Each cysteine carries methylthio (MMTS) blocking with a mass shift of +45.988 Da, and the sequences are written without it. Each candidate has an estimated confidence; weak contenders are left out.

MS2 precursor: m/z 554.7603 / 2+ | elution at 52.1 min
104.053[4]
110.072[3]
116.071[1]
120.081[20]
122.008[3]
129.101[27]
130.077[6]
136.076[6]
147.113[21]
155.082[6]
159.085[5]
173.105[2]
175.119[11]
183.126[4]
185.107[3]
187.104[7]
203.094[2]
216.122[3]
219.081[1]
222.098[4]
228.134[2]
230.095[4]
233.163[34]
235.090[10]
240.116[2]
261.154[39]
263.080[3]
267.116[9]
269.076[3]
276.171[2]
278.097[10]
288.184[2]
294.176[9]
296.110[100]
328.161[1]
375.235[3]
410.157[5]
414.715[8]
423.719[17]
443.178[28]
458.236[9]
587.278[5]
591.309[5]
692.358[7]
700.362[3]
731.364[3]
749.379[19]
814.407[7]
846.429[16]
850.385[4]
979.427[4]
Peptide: LCPGTTDVTR
P(correct): 99%
Mods: only the fixed ones | Formula: C44H77N13O16S2 | Calculated monoisotopic mass: 1107.5053 Da | Mass error: +0.7 ppm | Share of listed intensity explained: 20% | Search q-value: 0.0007
Peak annotations:
y1 175.119
a2 235.090
y3 375.235
y8-H2O(2+) 414.715
y8(2+) 423.719
y5 591.309
y6 692.358
y7-H2O 731.364
y7 749.379
y8 846.429

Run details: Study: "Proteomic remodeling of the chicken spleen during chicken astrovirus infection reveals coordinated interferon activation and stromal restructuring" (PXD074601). The sample was taken from Gallus gallus. Sample details: strain: specific-pathogen-free White Leghorn; material: spleen; time: 4 days post-infection. The proteins were cleaved with trypsin. The instrument used was Q Exactive.